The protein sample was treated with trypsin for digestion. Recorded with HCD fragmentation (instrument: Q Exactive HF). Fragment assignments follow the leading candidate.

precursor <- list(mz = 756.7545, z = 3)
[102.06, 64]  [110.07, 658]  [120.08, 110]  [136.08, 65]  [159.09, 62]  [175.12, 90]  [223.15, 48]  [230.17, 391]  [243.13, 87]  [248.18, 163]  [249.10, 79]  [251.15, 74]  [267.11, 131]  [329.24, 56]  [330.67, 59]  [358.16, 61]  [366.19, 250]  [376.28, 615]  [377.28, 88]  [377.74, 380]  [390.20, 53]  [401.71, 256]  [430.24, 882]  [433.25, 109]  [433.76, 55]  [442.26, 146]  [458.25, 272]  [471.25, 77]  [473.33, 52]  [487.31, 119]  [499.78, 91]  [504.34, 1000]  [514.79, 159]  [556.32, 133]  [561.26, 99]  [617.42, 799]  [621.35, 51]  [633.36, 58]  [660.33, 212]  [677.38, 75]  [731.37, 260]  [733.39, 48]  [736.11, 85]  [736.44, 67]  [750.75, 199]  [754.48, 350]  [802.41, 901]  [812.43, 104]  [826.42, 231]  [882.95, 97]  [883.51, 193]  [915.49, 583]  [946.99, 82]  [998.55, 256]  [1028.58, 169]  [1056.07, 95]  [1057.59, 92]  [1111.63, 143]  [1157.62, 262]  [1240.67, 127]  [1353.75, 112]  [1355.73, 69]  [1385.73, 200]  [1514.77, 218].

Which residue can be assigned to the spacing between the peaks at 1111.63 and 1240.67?
That is a gap of 129.04, so it matches glutamate (E) (residue mass 129.04).

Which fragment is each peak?
376.28: y1, 504.34: y2, 617.42: y3, 754.48: y4, 377.74: y4²⁺, 442.26: y5²⁺, 998.55: y6, 499.78: y6²⁺, 1111.63: y7, 556.32: y7²⁺, 1240.67: y8, 1353.75: y9, 677.38: y9²⁺, 390.20: b1, 561.26: b3, 660.33: b4, 731.37: b5, 802.41: b6, 915.49: b7, 1028.58: b8, 1157.62: b9, 1385.73: b11, 1514.77: b12, 826.42: b13²⁺, 882.95: b14²⁺, 946.99: b15²⁺, 487.31: y2-NH3, 750.75: prec-H2O³⁺, 223.15: HL-CO internal, 243.13: LE internal, 249.10: EH-H2O internal, 251.15: HL internal, 267.11: EH internal, 358.16: ELD internal, 471.25: LELD internal, 102.06: immonium E, 110.07: immonium H, 230.17: intact tag

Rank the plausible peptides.
1. (tmt)-C(cam)GNVAAILELDEHLQK(tmt)	high, 99%

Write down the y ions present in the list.
y1, y2, y3, y4, y5, y6, y7, y8 and y9.

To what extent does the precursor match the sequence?
Theoretical m/z = 756.7523, thus error = +3.0 ppm.